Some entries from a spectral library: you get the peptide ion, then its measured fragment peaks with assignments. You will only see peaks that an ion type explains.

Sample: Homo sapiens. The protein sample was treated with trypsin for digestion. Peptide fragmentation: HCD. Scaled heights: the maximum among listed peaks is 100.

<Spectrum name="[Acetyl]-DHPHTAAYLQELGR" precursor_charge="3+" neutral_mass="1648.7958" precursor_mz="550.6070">
<m_z>101.071 110.071 136.076 175.118 232.141 235.121 277.095 292.663 295.105 306.630 315.635 342.151 345.226 351.154 377.669 386.673 474.268 478.242 529.220 584.322 585.302 602.326 715.410 772.337 878.476 935.401 949.514</m_z>
<I>12 12 78 12 20 11 7 9 10 11 17 9 32 26 9 32 54 13 8 10 26 100 49 41 18 35 16</I>
<annotation>"immonium Q" "immonium H" "immonium Y" "y1" "y2" "int HP" "b2-18" "y5-18^2+" "b2" "b5-18^2+" "b5^2+" "b6-18^2+" "y3" "b6^2+" "b7-18^2+" "b7^2+" "y4" "int PHTAA" "b4" "y5-18" "y5-17" "y5" "y6" "b7" "y7" "b8" "y8"</annotation>
</Spectrum>
Confidence: 0.99